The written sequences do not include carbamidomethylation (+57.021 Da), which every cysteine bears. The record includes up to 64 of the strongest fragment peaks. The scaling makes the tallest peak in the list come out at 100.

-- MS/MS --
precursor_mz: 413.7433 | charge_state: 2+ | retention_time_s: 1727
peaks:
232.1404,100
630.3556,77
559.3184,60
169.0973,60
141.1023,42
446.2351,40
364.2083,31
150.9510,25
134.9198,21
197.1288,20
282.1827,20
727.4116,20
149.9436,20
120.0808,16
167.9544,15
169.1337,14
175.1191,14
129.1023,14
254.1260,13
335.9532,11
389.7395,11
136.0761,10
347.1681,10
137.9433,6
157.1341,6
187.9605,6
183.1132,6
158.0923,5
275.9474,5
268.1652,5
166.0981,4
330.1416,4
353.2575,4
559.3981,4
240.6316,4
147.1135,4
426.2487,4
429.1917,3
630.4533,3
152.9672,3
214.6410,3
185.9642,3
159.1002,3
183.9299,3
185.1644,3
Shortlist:
1. VPAIVDGR, 0.99
Mods: none
Chemical formula: C36H63N11O11
Calculated monoisotopic mass: 825.4709 Da
Error: +1.4 ppm
Share of listed intensity explained: 69%
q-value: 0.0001
Order taken from the database: none
Peak assignments: y1 +R 175.1191, y2 +G 232.1404, y3 +D 347.1681, y4 +V 446.2351, y5 +I 559.3184, y6 +A 630.3556, y7 +P 727.4116, y7²⁺ 364.2083, b2 +VP 197.1288, b3 +A 268.1652, y1-NH3 158.0923, y3-NH3 330.1416, a2 169.1337, int PA-CO 141.1023, int PA 169.0973, int PAI 282.1827

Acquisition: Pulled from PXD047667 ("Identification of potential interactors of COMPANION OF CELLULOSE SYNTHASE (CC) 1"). Species of origin: Arabidopsis thaliana. Digestion: trypsin. Fragmentation by HCD; spectra measured on Q Exactive HF.